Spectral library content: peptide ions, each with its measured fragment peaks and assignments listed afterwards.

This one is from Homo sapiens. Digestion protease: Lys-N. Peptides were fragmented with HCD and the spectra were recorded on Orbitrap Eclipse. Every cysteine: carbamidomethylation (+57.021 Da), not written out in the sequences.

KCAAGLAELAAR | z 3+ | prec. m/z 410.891
mz:120.081, RelativeIntensity:39
mz:129.102, RelativeIntensity:56
mz:132.102, RelativeIntensity:9
mz:133.061, RelativeIntensity:19
mz:136.076, RelativeIntensity:18
mz:141.102, RelativeIntensity:12
mz:156.076, RelativeIntensity:31
mz:158.093, RelativeIntensity:12, annotation:y1-NH3
mz:168.418, RelativeIntensity:9
mz:173.091, RelativeIntensity:15, annotation:internal AE-CO
mz:175.119, RelativeIntensity:38, annotation:y1
mz:183.113, RelativeIntensity:9
mz:197.129, RelativeIntensity:14
mz:197.164, RelativeIntensity:16
mz:201.088, RelativeIntensity:20, annotation:internal AE
mz:227.115, RelativeIntensity:12
mz:229.026, RelativeIntensity:34
mz:229.054, RelativeIntensity:9
mz:246.156, RelativeIntensity:23, annotation:y2
mz:267.517, RelativeIntensity:8
mz:300.167, RelativeIntensity:11, annotation:y3-NH3
mz:317.192, RelativeIntensity:91, annotation:y3
mz:419.235, RelativeIntensity:15
mz:430.277, RelativeIntensity:100, annotation:y4
mz:488.229, RelativeIntensity:47, annotation:b5
mz:504.286, RelativeIntensity:11
mz:541.308, RelativeIntensity:30, annotation:y5-H2O
mz:559.322, RelativeIntensity:85, annotation:y5
mz:573.319, RelativeIntensity:16, annotation:a6
mz:601.312, RelativeIntensity:85, annotation:b6
mz:621.448, RelativeIntensity:9
mz:630.358, RelativeIntensity:45, annotation:y6
mz:644.352, RelativeIntensity:10, annotation:a7
mz:672.347, RelativeIntensity:32, annotation:b7
mz:801.391, RelativeIntensity:24, annotation:b8
mz:1163.941, RelativeIntensity:10
Estimated probability: 0.99